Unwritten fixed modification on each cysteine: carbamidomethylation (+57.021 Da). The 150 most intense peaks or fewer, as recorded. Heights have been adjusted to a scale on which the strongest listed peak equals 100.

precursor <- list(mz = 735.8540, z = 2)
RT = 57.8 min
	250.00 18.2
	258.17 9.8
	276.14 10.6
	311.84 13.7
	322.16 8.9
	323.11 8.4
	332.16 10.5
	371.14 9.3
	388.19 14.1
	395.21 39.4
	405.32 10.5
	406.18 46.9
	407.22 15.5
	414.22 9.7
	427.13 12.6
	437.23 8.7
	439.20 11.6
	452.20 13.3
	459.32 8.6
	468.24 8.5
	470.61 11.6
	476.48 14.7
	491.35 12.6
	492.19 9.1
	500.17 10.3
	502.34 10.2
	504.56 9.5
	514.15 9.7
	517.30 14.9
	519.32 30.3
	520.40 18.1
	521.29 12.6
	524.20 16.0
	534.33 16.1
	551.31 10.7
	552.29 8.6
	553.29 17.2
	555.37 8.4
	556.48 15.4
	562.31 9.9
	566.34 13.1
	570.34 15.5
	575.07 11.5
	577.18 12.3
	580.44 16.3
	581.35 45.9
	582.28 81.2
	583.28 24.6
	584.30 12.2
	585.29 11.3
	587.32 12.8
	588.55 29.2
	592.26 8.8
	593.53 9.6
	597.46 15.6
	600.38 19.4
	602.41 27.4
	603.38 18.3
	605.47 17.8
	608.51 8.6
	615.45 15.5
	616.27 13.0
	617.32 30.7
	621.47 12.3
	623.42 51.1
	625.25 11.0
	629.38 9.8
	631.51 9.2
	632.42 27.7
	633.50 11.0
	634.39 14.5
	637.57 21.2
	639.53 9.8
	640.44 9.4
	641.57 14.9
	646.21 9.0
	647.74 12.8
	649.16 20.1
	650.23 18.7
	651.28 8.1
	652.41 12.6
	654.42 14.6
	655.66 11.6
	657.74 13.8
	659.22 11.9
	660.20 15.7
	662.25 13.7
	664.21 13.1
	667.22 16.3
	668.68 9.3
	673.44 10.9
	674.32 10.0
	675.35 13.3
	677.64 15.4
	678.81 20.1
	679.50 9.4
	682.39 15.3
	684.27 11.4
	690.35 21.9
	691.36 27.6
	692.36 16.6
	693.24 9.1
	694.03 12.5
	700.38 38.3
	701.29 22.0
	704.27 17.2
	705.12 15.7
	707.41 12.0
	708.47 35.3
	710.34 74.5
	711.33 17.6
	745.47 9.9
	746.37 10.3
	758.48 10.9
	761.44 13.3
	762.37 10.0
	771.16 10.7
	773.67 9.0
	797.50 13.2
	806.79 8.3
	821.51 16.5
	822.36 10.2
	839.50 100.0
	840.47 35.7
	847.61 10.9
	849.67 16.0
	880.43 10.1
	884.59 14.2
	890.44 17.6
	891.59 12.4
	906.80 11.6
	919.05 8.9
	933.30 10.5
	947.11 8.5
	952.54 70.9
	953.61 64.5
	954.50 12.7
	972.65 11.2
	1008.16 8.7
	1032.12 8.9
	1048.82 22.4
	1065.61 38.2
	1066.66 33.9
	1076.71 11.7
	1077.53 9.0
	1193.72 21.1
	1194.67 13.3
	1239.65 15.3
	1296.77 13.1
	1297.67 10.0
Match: NYQILEEWYGR
Probability: 0.99
Chemical formula: C68H95N17O20
Calculated mass: 1469.6939 Da
Error: -0.3 ppm
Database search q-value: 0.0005
From protein: Amidinotransferase (TCDM_02841, V5B5E2)
Residues: 309-319
Taxon: Trypanosoma cruzi
Peak labels: 388.19 (b3-H2O) | 395.21 (y3) | 406.18 (b3) | 407.22 (b3 iso1) | 491.35 (a4) | 502.34 (b4-NH3) | 519.32 (b4) | 581.35 (y4) | 632.42 (b5) | 633.50 (b5 iso1) | 710.34 (y5) | 711.33 (y5 iso1) | 761.44 (b6) | 839.50 (y6) | 840.47 (y6 iso1) | 890.44 (b7) | 891.59 (b7 iso1) | 952.54 (y7) | 1065.61 (y8) | 1193.72 (y9) | 1194.67 (y9 iso1) | 1239.65 (b9)

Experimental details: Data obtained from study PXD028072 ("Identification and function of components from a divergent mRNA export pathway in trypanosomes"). Sampled organism(s): Trypanosoma cruzi Dm28c. The sample: strain: Dm28c; genotype: wild type. Peptides were generated by digestion with trypsin. Instrument | LTQ Orbitrap XL ETD. Fragments were measured at unit resolution, so match them within 0.5 m/z.